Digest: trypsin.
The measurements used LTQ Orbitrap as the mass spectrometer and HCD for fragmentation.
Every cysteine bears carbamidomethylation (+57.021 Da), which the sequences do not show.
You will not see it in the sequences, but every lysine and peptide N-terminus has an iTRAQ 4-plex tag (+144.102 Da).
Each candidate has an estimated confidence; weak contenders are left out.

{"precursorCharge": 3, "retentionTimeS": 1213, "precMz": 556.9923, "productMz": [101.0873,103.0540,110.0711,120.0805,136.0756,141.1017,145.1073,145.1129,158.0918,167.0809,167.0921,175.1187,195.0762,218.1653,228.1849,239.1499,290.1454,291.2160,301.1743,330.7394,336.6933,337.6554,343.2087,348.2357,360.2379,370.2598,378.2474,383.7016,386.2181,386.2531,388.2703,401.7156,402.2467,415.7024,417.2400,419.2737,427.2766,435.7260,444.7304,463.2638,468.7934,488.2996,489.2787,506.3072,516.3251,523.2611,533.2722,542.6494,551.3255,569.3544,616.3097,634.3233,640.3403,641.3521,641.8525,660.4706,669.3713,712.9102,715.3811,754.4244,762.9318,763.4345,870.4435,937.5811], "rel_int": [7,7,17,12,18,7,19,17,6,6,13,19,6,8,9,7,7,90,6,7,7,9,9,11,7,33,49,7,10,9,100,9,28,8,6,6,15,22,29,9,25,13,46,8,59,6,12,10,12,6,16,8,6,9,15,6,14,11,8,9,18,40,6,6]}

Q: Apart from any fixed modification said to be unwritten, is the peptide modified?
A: No, none.

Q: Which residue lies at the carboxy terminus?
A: Residue: lysine (K).

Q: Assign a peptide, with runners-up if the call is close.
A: TGTETVFEKPK
Confidence: 0.90
Other candidates: none

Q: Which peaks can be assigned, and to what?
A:
- 120.0805: imm(F)
- 218.1653: a1
- 291.2160: y1
- 330.7394: y3^2+
- 370.2598: y2-18
- 386.2181: b3-18
- 386.2531: y4-18^2+
- 388.2703: y2
- 468.7934: y5^2+
- 533.2722: b4
- 551.3255: p-17^3+
- 616.3097: b5-18
- 634.3233: b5
- 641.3521: b9^2+
- 660.4706: y3
- 715.3811: b6-18

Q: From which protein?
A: Musculoskeletal embryonic nuclear protein 1 (MUSTN1, Q8IVN3), residues 63 to 73.